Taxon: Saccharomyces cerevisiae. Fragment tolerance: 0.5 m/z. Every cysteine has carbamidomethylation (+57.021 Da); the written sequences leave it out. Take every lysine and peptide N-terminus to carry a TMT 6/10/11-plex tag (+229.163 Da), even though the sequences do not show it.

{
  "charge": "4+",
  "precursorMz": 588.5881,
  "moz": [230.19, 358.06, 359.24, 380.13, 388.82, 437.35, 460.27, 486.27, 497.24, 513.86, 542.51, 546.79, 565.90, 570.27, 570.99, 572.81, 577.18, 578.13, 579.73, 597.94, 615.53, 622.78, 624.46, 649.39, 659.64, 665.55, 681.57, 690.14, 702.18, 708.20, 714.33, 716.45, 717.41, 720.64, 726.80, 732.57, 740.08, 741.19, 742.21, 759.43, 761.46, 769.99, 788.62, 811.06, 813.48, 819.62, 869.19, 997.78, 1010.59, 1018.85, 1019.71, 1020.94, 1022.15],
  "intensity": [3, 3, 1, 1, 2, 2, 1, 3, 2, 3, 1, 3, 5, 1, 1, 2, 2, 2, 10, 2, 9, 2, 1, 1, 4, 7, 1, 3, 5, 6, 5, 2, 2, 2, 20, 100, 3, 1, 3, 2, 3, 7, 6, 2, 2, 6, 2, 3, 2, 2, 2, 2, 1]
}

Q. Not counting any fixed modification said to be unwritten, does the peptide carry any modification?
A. No, nothing to report.

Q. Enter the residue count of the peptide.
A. 13 amino acid residues.

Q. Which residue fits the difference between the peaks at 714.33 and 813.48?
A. Here the gap is 99.15, a match for valine (V) with its residue mass of 99.07.

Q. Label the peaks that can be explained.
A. 388.82 = y4++; 690.14 = y7++; 769.99 = y8++; 819.62 = y9++; 869.19 = y10++; 579.73 = y10+++; 997.78 = y12++; 358.06 = b1; 486.27 = b2; 714.33 = b4; 813.48 = b5; 788.62 = b9++; 726.80 = b12+++; 615.53 = b3 or y6-H2O++

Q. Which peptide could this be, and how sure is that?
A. QQEVVCMKNPFKR (confidence 99%)